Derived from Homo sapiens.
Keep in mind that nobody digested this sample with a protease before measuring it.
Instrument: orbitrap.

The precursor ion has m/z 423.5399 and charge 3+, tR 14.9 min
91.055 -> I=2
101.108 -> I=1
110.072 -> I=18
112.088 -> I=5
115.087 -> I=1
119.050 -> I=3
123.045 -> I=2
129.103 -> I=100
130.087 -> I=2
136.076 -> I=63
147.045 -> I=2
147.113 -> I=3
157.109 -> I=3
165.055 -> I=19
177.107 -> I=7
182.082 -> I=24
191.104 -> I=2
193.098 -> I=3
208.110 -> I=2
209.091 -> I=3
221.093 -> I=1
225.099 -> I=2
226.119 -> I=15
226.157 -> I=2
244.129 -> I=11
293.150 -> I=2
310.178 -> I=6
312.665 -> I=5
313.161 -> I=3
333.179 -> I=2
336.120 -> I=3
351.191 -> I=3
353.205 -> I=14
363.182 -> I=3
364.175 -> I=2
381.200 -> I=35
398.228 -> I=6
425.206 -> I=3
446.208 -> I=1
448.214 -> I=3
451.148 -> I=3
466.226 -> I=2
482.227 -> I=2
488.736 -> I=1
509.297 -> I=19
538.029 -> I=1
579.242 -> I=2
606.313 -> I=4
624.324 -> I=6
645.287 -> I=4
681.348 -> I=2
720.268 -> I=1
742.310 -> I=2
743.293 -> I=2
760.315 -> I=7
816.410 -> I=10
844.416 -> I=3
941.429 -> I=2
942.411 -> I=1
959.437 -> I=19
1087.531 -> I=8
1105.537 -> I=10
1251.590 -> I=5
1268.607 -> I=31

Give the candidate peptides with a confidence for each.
{"RSHKDGYDKY": "99%"}

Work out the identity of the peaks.
imm. Y 136.076
b3 381.200
prec 1268.607
y1 182.082
b4 509.297
b8 959.437
imm. H 110.072
a3 353.205
internal KD 244.129
a7 816.410
b9 1087.531
y6 760.315
y2 310.178
b5 624.324
imm. R-NH3 112.088
b5(2+) 312.665
y5 645.287
b5-H2O 606.313
b7 844.416
internal GY-CO 193.098
internal DGYD 451.148
y3 425.206
internal DGY 336.120
b3-NH3 364.175
b8-H2O 941.429
y6-H2O 742.310
b3(2+) 191.104
b6 681.348
y2-NH3 293.150
internal SH 225.099
y6-NH3 743.293
imm. K 101.108
b8-NH3 942.411
internal GY 221.093